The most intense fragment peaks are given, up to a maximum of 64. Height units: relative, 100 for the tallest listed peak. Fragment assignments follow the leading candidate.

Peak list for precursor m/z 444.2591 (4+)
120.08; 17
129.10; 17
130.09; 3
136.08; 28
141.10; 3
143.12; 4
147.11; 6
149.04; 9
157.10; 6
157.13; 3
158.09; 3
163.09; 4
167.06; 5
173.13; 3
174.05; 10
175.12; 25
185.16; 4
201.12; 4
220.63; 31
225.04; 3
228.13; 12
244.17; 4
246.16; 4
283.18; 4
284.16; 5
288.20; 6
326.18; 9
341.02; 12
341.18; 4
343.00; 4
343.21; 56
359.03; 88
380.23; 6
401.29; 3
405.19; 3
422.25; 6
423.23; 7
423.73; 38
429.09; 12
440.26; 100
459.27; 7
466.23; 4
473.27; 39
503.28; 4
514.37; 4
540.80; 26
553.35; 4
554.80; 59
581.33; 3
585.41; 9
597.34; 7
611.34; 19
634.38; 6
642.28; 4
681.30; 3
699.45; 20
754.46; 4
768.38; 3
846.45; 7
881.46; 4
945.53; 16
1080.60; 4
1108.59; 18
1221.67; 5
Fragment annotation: 440.26 (y4), 554.80 (b10++), 343.21 (y3), 473.27 (b9++), 423.73 (b8++), 220.63 (y4++), 136.08 (imm Y), 175.12 (y1), 611.34 (b11++), 1108.59 (b10), 129.10 (a2), 945.53 (b9), 228.13 (b3), 326.18 (y3-NH3), 846.45 (b8), 423.23 (y4-NH3), 422.25 (y4-H2O), 157.10 (b2), 634.38 (b6), 1221.67 (b11), 1080.60 (a10), 246.16 (y2), 553.35 (y5), 158.09 (y1-NH3)
Proposed peptide: GVALHRPDVYLLPPAR (confident, 99%)
PTMs: none
Cleavages seen: 11 of 15
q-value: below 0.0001
Measured neutral mass: 1773.007 Da
Stretches of unproven order: G1-V2, L4-R6, P7-D8

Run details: Recorded for this sample: organism: human gut microbiota; material: fecal microbes (stool). Proteolysis was carried out with trypsin. For these measurements the instrument was Orbitrap Fusion and fragmentation was done by HCD.